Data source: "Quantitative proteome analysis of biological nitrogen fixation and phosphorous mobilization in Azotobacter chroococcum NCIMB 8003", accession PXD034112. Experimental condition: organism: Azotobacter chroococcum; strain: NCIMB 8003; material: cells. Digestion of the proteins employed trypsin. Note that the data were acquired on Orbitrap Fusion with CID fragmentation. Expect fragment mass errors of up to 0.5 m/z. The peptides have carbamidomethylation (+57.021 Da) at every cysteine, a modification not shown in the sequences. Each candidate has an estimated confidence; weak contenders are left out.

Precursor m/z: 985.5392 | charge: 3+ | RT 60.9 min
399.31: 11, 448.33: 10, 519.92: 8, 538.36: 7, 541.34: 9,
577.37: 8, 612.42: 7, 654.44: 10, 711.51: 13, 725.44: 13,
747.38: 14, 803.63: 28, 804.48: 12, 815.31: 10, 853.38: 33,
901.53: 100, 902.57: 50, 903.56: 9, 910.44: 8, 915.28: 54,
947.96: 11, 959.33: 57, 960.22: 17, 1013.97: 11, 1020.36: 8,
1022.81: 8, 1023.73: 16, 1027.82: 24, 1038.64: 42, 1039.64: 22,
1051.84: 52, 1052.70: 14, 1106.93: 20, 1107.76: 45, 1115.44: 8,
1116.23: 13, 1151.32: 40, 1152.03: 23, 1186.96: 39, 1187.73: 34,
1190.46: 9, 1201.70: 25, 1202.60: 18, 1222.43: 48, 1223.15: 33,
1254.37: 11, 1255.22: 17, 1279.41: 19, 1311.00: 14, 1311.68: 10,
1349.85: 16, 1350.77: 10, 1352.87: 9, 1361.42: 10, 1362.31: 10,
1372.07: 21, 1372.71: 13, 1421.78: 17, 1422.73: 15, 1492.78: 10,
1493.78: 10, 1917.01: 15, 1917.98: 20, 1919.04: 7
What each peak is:
| m/z | ion |
|---|---|
| 448.33 | y4 |
| 804.48 | y7 |
| 901.53 | y8 |
| 1201.70 | y10 |
| 1421.78 | y12 |
| 711.51 | y12++ |
| 1492.78 | y13 |
| 803.63 | y14++ |
| 1051.84 | y19++ |
| 1115.44 | y20++ |
| 1151.32 | y21++ |
| 1186.96 | y22++ |
| 1222.43 | y23++ |
| 815.31 | y23+++ |
| 1372.07 | y26++ |
| 915.28 | y26+++ |
| 947.96 | y27+++ |
| 399.31 | b4 |
| 654.44 | b7 |
| 725.44 | b8 |
| 853.38 | b9 |
| 1349.85 | b14 |
| 1027.82 | b20++ |
| 1254.37 | b24++ |
| 1311.00 | b25++ |
| 1361.42 | b26++ |
| 959.33 | y17++ or b19++ |
| 1038.64 | y9 or b11 |
| 1917.01 | y17 or b19 |
| 902.57 | y8 M+1 |
| 1202.60 | y10 M+1 |
| 1350.77 | b14 M+1 |
| 1422.73 | y12 M+1 |
| 1493.78 | y13 M+1 |
Interpretation: IVGELAAAQGKPVDIAGYYHPNVE[Methyl]LTSK
Match confidence: 0.80
Precursor neutral mass: 2953.596 Da